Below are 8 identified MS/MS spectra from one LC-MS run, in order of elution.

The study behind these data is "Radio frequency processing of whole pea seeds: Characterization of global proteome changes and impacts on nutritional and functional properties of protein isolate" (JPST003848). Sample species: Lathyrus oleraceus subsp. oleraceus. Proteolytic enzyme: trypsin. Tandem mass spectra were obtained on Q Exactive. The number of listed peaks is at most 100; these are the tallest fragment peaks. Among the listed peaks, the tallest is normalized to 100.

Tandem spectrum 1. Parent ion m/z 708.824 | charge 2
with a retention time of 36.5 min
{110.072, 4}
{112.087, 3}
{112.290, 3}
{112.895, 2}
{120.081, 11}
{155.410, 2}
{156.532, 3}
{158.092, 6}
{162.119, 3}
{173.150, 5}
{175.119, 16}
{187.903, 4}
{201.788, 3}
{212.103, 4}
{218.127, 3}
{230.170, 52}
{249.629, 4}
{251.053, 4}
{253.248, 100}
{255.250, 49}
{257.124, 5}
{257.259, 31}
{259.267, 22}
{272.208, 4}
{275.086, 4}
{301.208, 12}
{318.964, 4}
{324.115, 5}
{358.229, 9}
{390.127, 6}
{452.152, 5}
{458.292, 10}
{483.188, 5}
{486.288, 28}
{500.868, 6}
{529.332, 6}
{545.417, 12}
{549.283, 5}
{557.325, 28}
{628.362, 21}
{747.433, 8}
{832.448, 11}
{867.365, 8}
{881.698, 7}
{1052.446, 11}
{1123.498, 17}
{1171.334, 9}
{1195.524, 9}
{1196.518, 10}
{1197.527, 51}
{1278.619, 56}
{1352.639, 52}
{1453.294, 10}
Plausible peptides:
- [+229.1629]-AGQAAFGNM[+15.9949]C[+45.9877]R (confidence 90%)
Labelled peaks: 112.087 = imm R-NH3 | 120.081 = imm F | 158.092 = y1-NH3 | 175.119 = y1 | 230.170 = cleaved tag | 257.124 = GQA internal | 301.208 = b1 | 324.115 = y2 | 358.229 = b2 | 458.292 = a3 | 486.288 = b3 | 529.332 = a4 | 557.325 = b4 | 628.362 = b5 | 832.448 = b7 | 867.365 = y8-CH4SO | 1052.446 = y10-CH4SO

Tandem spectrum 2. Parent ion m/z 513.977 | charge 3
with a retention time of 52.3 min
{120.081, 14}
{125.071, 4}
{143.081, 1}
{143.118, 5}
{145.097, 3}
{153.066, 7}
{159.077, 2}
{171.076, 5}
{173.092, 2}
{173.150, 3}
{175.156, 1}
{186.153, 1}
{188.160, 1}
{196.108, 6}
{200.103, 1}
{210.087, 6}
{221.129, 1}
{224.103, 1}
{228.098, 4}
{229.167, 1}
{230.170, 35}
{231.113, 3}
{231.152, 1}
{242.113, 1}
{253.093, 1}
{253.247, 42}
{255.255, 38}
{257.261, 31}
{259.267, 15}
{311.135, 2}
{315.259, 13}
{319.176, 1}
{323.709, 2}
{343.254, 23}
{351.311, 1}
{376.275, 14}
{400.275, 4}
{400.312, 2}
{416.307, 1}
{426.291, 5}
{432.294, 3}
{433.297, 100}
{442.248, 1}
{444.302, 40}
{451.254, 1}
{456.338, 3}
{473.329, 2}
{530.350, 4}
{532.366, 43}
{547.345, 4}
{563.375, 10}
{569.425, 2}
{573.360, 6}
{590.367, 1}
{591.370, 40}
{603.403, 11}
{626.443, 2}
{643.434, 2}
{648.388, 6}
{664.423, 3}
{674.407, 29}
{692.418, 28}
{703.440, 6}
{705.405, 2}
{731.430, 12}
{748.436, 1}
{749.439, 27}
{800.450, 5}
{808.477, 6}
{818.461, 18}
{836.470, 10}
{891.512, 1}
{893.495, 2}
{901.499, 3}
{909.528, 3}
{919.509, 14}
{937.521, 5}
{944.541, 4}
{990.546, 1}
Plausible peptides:
- [TMT6plex]-ITFTGSTAVGK[TMT6plex] (confidence 99%)
Modified residues: a TMT 6/10/11-plex tag on the N-terminus and a TMT 6/10/11-plex tag on K11
Bonds covered: 10 of 10
Species: Pisum sativum
Labelled peaks: 120.081 = imm F | 145.097 = TA-CO internal | 159.077 = TG internal | 173.092 = TA internal | 230.170 = cleaved tag | 315.259 = a1 | 343.254 = b1 | 376.275 = y1 | 416.307 = a2 | 426.291 = b2-H2O | 433.297 = y2 | 444.302 = b2 | 532.366 = y3 | 563.375 = a3 | 573.360 = b3-H2O | 591.370 = b3 | 603.403 = y4 | 664.423 = a4 | 674.407 = b4-H2O | 692.418 = b4 | 731.430 = b5-H2O | 749.439 = b5 | 808.477 = a6 | 818.461 = b6-H2O | 836.470 = b6 | 909.528 = a7 | 919.509 = b7-H2O | 937.521 = b7 | 990.546 = b8-H2O

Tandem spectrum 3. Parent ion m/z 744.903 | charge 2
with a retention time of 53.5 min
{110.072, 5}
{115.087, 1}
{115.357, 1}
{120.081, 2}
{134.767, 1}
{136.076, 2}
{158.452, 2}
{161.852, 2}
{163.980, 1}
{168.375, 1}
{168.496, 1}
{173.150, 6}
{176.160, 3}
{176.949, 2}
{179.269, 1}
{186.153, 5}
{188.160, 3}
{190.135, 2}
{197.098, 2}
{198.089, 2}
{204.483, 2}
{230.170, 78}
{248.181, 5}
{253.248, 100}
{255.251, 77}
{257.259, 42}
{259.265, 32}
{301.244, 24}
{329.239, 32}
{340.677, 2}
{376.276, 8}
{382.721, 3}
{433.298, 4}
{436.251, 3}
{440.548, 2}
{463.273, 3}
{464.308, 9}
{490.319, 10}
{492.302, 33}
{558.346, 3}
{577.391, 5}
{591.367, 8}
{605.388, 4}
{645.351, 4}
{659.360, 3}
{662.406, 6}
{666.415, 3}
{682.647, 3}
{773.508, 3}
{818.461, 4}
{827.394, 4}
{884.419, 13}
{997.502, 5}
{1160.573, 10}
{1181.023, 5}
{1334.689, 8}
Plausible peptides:
- [+229.1629]-VYIGSC[+45.9877]TGGK[+229.1629] (confidence 90%)
Species: Pisum sativum
Labelled peaks: 136.076 = imm Y | 230.170 = cleaved tag | 301.244 = a1 | 329.239 = b1 | 376.276 = y1 | 433.298 = y2 | 464.308 = a2 | 490.319 = y3 | 492.302 = b2 | 577.391 = a3 | 591.367 = y4 | 605.388 = b3 | 662.406 = b4 | 827.394 = y6 | 884.419 = y7 | 997.502 = y8 | 1160.573 = y9

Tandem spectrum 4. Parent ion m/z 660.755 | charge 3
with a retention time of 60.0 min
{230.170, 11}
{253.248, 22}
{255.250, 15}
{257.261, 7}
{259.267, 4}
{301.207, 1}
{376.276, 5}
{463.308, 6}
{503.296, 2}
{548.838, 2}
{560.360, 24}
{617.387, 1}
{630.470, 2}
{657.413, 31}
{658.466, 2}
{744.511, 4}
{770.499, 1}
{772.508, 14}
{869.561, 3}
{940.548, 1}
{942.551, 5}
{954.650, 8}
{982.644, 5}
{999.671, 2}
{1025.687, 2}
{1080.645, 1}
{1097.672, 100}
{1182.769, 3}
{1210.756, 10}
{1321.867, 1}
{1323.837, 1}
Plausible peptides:
- [TMT6plex]-AK[TMT6plex]NPLDLLPPSK[TMT6plex] (confidence 99%)
Modified residues: a TMT 6/10/11-plex tag on the N-terminus, a TMT 6/10/11-plex tag on K2 and a TMT 6/10/11-plex tag on K12
Bonds covered: 11 of 11
Labelled peaks: 230.170 = cleaved tag | 301.207 = b1 | 376.276 = y1 | 463.308 = y2 | 560.360 = y3 | 630.470 = a2 | 657.413 = y4 | 658.466 = b2 | 744.511 = a3 | 770.499 = y5 | 772.508 = b3 | 869.561 = b4 | 954.650 = a5 | 982.644 = b5 | 1080.645 = b6-NH3 | 1097.672 = b6 | 1210.756 = b7 | 1323.837 = b8

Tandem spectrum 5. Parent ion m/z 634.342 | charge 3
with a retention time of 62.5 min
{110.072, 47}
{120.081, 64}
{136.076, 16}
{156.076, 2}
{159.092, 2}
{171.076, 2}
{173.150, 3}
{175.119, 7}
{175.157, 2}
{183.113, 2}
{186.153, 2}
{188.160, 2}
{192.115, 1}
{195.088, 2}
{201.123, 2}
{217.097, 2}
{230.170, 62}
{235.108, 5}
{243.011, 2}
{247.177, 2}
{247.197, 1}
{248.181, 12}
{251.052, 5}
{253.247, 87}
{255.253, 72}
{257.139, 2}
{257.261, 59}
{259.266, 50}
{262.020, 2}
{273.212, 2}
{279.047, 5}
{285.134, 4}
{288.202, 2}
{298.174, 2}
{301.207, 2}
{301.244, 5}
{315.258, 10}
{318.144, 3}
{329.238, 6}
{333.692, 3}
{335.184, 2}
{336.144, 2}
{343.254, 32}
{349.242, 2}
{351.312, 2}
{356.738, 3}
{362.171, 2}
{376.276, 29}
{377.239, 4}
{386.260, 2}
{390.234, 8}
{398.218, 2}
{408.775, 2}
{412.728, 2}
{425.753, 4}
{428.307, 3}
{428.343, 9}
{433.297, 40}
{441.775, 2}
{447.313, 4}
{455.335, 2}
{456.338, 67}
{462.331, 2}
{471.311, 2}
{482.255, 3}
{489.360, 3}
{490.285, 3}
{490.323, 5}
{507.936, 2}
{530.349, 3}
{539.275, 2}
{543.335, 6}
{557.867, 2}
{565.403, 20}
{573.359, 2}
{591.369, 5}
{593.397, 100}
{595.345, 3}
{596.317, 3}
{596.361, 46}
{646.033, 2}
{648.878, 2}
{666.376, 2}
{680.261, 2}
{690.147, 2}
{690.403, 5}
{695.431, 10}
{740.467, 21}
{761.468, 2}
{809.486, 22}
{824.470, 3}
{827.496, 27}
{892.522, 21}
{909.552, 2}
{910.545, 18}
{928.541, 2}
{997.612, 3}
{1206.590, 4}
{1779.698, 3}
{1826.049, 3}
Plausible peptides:
- [+229.1629]-LIHFSTC[+45.9877]EVYGK[+229.1629] (confidence 90%)
Species: Pisum sativum
Labelled peaks: 110.072 = imm H | 120.081 = imm F | 136.076 = imm Y | 217.097 = FS-H2O internal | 230.170 = cleaved tag | 235.108 = FS internal | 251.052 = TC[+45.9877] internal | 257.139 = HF-CO internal | 279.047 = C[+45.9877]E internal | 285.134 = HF internal | 315.258 = a1 | 343.254 = b1 | 376.276 = y1 | 398.218 = IHF internal | 428.343 = a2 | 433.297 = y2 | 456.338 = b2 | 539.275 = b7²⁺ | 565.403 = a3 | 593.397 = b3 | 596.361 = y3 | 695.431 = y4 | 740.467 = b4 | 809.486 = b5-H2O | 824.470 = y5 | 827.496 = b5 | 928.541 = b6 | 1206.590 = b8

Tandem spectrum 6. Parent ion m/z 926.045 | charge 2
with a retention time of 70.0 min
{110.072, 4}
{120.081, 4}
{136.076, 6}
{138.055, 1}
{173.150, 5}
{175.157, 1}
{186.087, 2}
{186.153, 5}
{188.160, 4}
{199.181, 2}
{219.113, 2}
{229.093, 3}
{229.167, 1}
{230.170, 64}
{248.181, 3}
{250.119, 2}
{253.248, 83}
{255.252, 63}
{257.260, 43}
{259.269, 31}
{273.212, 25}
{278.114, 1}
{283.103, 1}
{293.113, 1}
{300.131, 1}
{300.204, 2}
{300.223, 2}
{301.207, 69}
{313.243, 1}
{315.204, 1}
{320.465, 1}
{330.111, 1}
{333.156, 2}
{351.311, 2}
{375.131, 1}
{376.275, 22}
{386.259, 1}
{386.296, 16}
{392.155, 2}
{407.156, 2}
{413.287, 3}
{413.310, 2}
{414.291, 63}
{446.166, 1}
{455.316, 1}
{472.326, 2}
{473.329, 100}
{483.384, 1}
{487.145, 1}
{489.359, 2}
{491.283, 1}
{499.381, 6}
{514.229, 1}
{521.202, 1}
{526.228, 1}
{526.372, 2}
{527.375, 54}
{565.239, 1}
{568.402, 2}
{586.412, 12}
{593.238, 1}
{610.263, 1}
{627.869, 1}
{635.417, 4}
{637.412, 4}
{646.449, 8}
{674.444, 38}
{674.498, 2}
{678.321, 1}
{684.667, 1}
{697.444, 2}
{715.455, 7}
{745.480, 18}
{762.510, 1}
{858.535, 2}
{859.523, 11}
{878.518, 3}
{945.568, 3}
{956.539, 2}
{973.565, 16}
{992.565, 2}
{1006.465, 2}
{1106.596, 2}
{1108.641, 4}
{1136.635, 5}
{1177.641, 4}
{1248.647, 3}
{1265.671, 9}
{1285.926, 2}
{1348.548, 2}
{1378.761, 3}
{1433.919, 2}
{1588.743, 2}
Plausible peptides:
- [TMT6plex]-AILFANNYELPK[TMT6plex] (confidence 99%)
Modified residues: a TMT 6/10/11-plex tag on the N-terminus and a TMT 6/10/11-plex tag on K12
Bonds covered: 11 of 11
Species: Pisum sativum
Labelled peaks: 120.081 = imm F | 136.076 = imm Y | 186.087 = AN internal | 219.113 = FA internal | 229.093 = NN internal | 230.170 = cleaved tag | 250.119 = NY-CO internal | 273.212 = a1 | 278.114 = NY internal | 293.113 = YE internal | 300.131 = ANN internal | 301.207 = b1 | 333.156 = FAN internal | 376.275 = y1 | 386.296 = a2 | 392.155 = NNY internal | 407.156 = NYE internal | 414.291 = b2 | 455.316 = y2-H2O | 473.329 = y2 | 499.381 = a3 | 521.202 = NNYE internal | 527.375 = b3 | 568.402 = y3-H2O | 586.412 = y3 | 646.449 = a4 | 674.444 = b4 | 697.444 = y4-H2O | 715.455 = y4 | 745.480 = b5 | 859.523 = b6 | 878.518 = y5 | 945.568 = a7 | 956.539 = b7-NH3 | 973.565 = b7 | 992.565 = y6 | 1106.596 = y7 | 1108.641 = a8 | 1136.635 = b8 | 1177.641 = y8 | 1248.647 = b9-NH3 | 1265.671 = b9 | 1378.761 = b10

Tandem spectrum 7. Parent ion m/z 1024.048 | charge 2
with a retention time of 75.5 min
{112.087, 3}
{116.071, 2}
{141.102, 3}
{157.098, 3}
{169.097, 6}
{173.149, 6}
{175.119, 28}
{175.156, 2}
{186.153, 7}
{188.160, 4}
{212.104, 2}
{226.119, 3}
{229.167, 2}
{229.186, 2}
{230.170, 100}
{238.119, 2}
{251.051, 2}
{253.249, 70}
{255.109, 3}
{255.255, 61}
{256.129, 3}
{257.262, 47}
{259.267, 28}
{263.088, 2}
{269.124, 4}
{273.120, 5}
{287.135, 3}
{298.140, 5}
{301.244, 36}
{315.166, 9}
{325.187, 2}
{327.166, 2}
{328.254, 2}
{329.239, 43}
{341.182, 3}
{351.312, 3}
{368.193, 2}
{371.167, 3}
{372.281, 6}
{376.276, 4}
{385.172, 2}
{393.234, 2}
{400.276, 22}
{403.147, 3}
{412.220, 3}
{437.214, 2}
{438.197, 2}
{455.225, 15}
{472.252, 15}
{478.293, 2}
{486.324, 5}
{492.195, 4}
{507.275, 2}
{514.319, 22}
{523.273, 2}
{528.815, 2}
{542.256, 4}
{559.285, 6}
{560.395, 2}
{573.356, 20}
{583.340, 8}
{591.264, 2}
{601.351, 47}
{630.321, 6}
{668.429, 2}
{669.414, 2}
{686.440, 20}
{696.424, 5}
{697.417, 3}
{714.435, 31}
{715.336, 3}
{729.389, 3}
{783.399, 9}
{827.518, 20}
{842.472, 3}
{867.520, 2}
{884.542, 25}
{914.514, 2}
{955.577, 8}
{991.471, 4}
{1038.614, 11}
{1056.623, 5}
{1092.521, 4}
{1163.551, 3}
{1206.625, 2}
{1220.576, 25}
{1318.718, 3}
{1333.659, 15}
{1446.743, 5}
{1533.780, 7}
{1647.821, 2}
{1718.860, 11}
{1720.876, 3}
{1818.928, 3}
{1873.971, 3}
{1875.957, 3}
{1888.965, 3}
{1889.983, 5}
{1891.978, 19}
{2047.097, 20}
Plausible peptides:
- [+229.1629]-VANSIIGATC[+45.9877]LVASPAER (confidence 90%)
Species: Pisum sativum
Labelled peaks: 112.087 = imm R-NH3 | 141.102 = PA-CO internal | 169.097 = PA internal | 175.119 = y1 | 230.170 = cleaved tag | 238.119 = ASP-H2O internal | 251.051 = TC[+45.9877] internal | 255.109 = ANS-H2O internal | 256.129 = ASP internal | 263.088 = C[+45.9877]L internal | 273.120 = ANS internal | 287.135 = y2-NH3 | 298.140 = PAE internal | 301.244 = a1 | 315.166 = NSI internal | 327.166 = ASPA internal | 329.239 = b1 | 372.281 = a2 | 385.172 = SPAE internal | 400.276 = b2 | 455.225 = y4-NH3 | 472.252 = y4 | 486.324 = a3 | 514.319 = b3 | 542.256 = y5-NH3 | 559.285 = y5 | 573.356 = a4 | 583.340 = b4-H2O | 601.351 = b4 | 630.321 = y6 | 686.440 = a5 | 696.424 = b5-H2O | 714.435 = b5 | 729.389 = y7 | 827.518 = b6 | 842.472 = y8 | 867.520 = b7-NH3 | 884.542 = b7 | 955.577 = b8 | 991.471 = y9 | 1038.614 = b9-H2O | 1056.623 = b9 | 1092.521 = y10 | 1163.551 = y11 | 1220.576 = y12 | 1318.718 = b11 | 1333.659 = y13 | 1446.743 = y14 | 1533.780 = y15 | 1647.821 = y16 | 1718.860 = y17 | 2047.097 = prec

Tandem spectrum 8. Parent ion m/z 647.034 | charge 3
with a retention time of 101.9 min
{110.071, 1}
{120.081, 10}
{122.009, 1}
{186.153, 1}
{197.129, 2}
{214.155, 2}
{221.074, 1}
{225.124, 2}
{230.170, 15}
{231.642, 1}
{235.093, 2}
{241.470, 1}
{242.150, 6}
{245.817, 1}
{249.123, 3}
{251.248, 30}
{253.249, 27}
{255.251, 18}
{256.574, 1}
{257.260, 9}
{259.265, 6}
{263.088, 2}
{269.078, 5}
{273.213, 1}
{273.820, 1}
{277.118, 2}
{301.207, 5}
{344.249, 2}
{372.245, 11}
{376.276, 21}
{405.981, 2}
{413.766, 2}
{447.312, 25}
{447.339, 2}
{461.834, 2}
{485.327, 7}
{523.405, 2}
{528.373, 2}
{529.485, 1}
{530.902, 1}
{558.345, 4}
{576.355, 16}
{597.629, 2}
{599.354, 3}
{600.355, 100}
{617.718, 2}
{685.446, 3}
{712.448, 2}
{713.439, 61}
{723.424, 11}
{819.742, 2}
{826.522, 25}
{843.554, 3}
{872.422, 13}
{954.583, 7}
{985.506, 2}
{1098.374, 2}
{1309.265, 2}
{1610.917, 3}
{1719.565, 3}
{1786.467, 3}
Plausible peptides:
- [+229.1629]-AAIDILQLC[+45.9877]FEAK[+229.1629] (confidence 90%)
Species: Pisum sativum
Labelled peaks: 120.081 = imm F | 214.155 = LQ-CO internal | 230.170 = cleaved tag | 235.093 = LC[+45.9877]-CO internal | 242.150 = LQ internal | 249.123 = FE-CO internal | 263.088 = LC[+45.9877] internal | 273.213 = a1 | 277.118 = FE internal | 301.207 = b1 | 344.249 = a2 | 372.245 = b2 | 376.276 = y1 | 447.312 = y2 | 485.327 = b3 | 558.345 = y3-H2O | 576.355 = y3 | 600.355 = b4 | 685.446 = a5 | 713.439 = b5 | 723.424 = y4 | 826.522 = b6 | 872.422 = y5 | 954.583 = b7 | 985.506 = y6